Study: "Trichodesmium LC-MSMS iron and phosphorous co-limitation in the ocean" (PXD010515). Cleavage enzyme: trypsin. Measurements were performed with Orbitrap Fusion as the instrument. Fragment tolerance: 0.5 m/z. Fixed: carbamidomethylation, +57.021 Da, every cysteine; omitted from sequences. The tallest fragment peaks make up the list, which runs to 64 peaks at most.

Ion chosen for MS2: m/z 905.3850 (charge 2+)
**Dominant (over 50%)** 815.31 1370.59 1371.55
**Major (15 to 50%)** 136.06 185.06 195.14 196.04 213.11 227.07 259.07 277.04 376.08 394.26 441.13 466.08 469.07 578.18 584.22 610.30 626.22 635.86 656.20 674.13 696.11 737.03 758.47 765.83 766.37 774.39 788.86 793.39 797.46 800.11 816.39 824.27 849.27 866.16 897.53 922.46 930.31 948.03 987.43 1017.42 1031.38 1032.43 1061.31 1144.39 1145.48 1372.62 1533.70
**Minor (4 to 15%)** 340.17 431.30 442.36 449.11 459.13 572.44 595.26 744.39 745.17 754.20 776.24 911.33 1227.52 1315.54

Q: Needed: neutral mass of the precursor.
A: 1808.755 Da = 2 × (m/z − 1.00728).

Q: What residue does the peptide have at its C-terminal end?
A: The residue is arginine (R).

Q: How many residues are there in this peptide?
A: Residues: 15.

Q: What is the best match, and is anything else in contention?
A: EM[Oxidation]YPELTDGYEGYAR
Conf.: 0.99

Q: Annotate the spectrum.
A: 136.06 immonium Y, 259.07 b2-H2O, 277.04 b2, 449.11 y4-NH3, 466.08 y4 or y8(2+), 578.18 y5-NH3, 595.26 y5, 758.47 y6 or y13-H2O(2+), 815.31 y7, 816.39 y7+i, 930.31 y8, 1031.38 y9, 1032.43 y9+i, 1144.39 y10, 1145.48 y10+i, 1370.59 y12, 1371.55 y12+i, 1533.70 y13

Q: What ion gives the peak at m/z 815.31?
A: That's y7 at m/z 815.31, in other words the last 7 residues (GYEGYAR), charge 1+.

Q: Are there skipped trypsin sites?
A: None were missed.

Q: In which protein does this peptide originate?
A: Tetratricopeptide TPR_2 (Tery_0626, Q118K6), residues 216 to 230.